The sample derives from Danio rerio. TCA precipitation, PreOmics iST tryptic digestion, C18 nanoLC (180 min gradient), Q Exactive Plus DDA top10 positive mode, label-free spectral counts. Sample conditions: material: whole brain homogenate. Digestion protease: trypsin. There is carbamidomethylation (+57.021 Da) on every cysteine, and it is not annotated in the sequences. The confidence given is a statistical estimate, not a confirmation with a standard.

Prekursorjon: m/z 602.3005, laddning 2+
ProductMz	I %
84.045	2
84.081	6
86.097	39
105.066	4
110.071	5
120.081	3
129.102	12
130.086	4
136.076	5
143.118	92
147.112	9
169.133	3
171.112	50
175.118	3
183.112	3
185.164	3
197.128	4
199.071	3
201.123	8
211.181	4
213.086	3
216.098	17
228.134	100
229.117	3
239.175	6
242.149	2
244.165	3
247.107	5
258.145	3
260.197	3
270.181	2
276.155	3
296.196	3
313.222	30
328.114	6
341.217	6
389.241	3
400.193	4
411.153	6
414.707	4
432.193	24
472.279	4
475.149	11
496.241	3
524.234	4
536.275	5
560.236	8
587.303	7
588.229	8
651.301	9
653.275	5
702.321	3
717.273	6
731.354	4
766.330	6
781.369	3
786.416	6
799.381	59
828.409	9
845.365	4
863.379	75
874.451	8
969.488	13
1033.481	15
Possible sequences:
#1 AVGLPDDM[+15.9949]IEK 99%
Intensity explained: 81%; Protein match: Fatty acid binding protein 1-B.1 (fabp1b.1, Q4VBT1); Measured neutral mass: 1202.586 Da; Order not fixed by the main ion series: A1-V2
Peak assignments:
- 84.045: imm(E-18)
- 84.081: imm(K-17)
- 86.097: imm(L/I)
- 129.102: y1-18
- 130.086: y1-17
- 143.118: a2
- 147.112: y1
- 171.112: b2
- 213.086: internal-PD
- 228.134: b3
- 258.145: y2-18
- 270.181: internal-VGL
- 276.155: y2
- 313.222: a4
- 328.114: internal-PDD
- 341.217: b4
- 389.241: y3
- 400.193: y7-64(2+)
- 432.193: y7(2+)
- 472.279: y4-64
- 475.149: internal-PDDM[+15.9949]
- 536.275: y4
- 587.303: y5-64
- 588.229: internal-PDDM[+15.9949]I
- 651.301: y5
- 717.273: internal-PDDM[+15.9949]IE
- 766.330: y6
- 799.381: y7-64
- 845.365: y7-18
- 863.379: y7
- 969.488: y9-64
- 1033.481: y9